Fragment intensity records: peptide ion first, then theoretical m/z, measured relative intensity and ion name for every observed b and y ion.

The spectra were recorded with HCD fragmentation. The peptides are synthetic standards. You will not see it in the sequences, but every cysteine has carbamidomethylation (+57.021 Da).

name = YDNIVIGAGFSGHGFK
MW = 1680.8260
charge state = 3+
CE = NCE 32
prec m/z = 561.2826
Product m/z  Relative  assignment
147.113  70  y1
279.098  370  b2
294.181  40  y2
316.661  30  y6 2+
351.203  120  y3
390.195  70  y7 2+
393.140  460  b3
418.706  160  y8 2+
454.225  120  y9 2+
482.735  270  y10 2+
488.262  90  y4
506.225  180  b4
539.277  270  y11 2+
545.283  150  y5
588.812  120  y12 2+
605.293  130  b5
632.315  420  y6
702.375  10  y14 2+
718.377  10  b6
759.889  20  y15 2+
775.398  40  b7
779.383  150  y7
836.405  480  y8
903.457  20  b9
907.442  170  y9
964.464  999  y10
1077.548  330  y11
1176.616  120  y12

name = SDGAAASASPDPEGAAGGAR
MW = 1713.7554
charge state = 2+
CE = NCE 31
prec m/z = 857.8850
Product m/z  Relative  assignment
175.119  20  y1
203.066  20  b2
260.088  100  b3
303.178  10  y3
331.125  90  b4
360.199  40  y4
402.162  100  b5
431.236  50  y5
473.199  70  b6
499.239  40  y11 2+
502.273  20  y6
542.755  20  y12 2+
559.295  90  y7
631.268  30  b8
718.300  20  b9
785.390  999  y9
900.417  40  y10
997.470  539  y11
1084.502  350  y12
1155.539  210  y13
1242.571  310  y14
1313.608  160  y15
1384.645  40  y16

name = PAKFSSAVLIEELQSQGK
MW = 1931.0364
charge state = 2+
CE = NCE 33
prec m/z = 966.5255
Product m/z  Relative  assignment
147.113  160  y1
169.097  400  b2
204.134  430  y2
297.192  859  b3
332.193  290  y3
419.225  999  y4
444.261  919  b4
451.261  60  b9 2+
531.293  230  b5
547.283  490  y5
572.324  80  b11 2+
618.325  160  b6
636.845  80  b12 2+
660.367  569  y6
689.362  519  b7
788.430  559  b8
789.410  500  y7
882.481  300  y16 2+
901.514  470  b9
917.999  60  y17 2+
918.453  799  y8
1014.598  260  b10
1031.537  679  y9
1143.641  130  b11
1144.621  919  y10
1243.689  519  y11
1272.683  150  b12
1314.726  320  y12
1385.767  110  b13
1401.758  330  y13
1488.790  549  y14
1513.826  50  b14
1635.859  420  y15
1763.954  30  y16

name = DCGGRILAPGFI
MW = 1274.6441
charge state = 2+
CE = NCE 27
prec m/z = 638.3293
Product m/z  Relative  assignment
132.102  70  y1
276.065  50  b2
279.170  180  y2
336.192  30  y3
422.211  50  b8 2+
433.245  849  y4
470.737  40  b9 2+
499.248  130  b10 2+
504.282  160  y5
546.209  10  b5
572.782  190  b11 2+
659.293  30  b6
772.377  220  b7
843.414  999  b8
997.488  240  b10
1000.594  60  y10
1144.557  80  b11

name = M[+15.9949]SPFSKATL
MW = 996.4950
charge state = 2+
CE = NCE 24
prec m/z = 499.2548
Product m/z  Relative  assignment
132.102  120  y1
233.150  100  y2
235.075  719  b2
304.187  10  y3
382.221  340  y7 2+
383.184  10  b7 2+
425.737  10  y8 2+
432.282  30  y4
433.707  190  b8 2+
479.196  30  b4
519.314  70  y5
566.228  10  b5
666.382  60  y6
694.323  20  b6
763.435  999  y7
765.360  100  b7
850.467  70  y8
866.408  160  b8

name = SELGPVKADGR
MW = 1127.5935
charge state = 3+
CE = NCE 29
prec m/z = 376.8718
Product m/z  Relative  assignment
175.119  50  y1
217.082  509  b2
232.140  709  y2
273.653  110  y5 2+
323.188  60  y6 2+
347.167  110  y3
371.714  569  y7 2+
400.225  999  y8 2+
418.204  509  y4
456.767  450  y9 2+
521.288  40  y10 2+
546.299  759  y5
645.368  280  y6
742.421  100  y7
799.442  120  y8

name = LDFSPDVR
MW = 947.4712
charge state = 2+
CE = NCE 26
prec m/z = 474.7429
Product m/z  Relative  assignment
175.119  30  y1
229.118  490  b2
243.637  100  y4 2+
274.187  420  y2
360.687  60  y6 2+
376.187  80  b3
389.214  20  y3
418.201  20  y7 2+
463.219  60  b4
486.267  559  y4
573.299  460  y5
720.367  999  y6
835.394  460  y7

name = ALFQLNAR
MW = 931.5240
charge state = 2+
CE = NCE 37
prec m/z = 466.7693
Product m/z  Relative  assignment
175.119  230  y1
185.128  300  b2
246.156  80  y2
332.197  20  b3
360.199  260  y3
473.283  829  y4
601.342  709  y5
748.410  999  y6
861.494  30  y7

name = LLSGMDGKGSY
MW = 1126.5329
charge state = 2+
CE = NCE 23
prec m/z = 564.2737
Product m/z  Relative  assignment
182.081  91  y1
227.175  579  b2
269.113  11  y2
314.207  91  b3
371.229  11  b4
451.190  148  y9 2+
473.737  23  b10 2+
502.269  23  b5
507.732  79  y10 2+
511.251  68  y5
617.296  23  b6
626.278  125  y6
757.319  57  y7
814.340  148  y8
859.434  11  b9
901.372  999  y9
946.466  45  b10
1014.456  57  y10

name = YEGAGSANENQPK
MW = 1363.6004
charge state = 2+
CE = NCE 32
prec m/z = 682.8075
Product m/z  Relative  assignment
147.113  40  y1
244.166  559  y2
293.113  609  b2
350.135  649  b3
372.224  50  y3
421.172  60  b4
486.267  180  y4
536.755  40  y11 2+
615.310  110  y5
729.353  270  y6
800.390  330  y7
887.422  230  y8
944.443  789  y9
1015.480  160  y10
1072.502  999  y11
1121.449  30  b11
1201.544  80  y12